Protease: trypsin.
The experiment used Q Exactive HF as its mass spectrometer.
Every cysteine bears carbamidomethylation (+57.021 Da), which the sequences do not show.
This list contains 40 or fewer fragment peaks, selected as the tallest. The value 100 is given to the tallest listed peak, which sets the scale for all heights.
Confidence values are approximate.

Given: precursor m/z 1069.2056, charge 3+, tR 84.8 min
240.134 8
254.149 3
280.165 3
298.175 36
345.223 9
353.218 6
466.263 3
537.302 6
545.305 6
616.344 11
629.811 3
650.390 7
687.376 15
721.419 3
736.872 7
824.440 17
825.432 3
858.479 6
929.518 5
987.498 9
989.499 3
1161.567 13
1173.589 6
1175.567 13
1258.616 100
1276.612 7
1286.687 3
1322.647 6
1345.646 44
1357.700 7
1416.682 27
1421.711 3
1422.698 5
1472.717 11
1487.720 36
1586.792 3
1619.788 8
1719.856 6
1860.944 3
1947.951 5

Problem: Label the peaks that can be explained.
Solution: y3 345.223, y5 545.305, y6 616.344, y7 687.376, y8 824.440, y9 987.498, y11 1161.567, y12 1258.616, y12++ 629.811, y13 1345.646, y14 1416.682, y15 1487.720, y16 1586.792, b3 298.175, b5 466.263, b6 537.302, b7 650.390, b8 721.419, b9 858.479, b10 929.518, b12 1173.589, b13 1286.687, b14 1357.700, b15 1472.717, b15++ 736.872, b16 1619.788, b19 1860.944, b3-H2O 280.165, internal PAA 240.134, internal PAAL 353.218

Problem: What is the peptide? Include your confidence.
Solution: PVTPAALAHAEDLADFVAASPSSYHAAAEVAR - 99%

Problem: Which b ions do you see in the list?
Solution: b3, b5, b6, b7, b8, b9, b10, b12, b13, b14, b15, b16 and b19.

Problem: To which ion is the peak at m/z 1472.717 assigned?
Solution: m/z 1472.717 is assigned as b15, that is, the first 15 residues (PVTPAALAHAEDLAD), charge 1+.

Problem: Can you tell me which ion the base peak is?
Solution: Identity of m/z 1258.616: y12 - the last 12 residues (PSSYHAAAEVAR), charge 1+.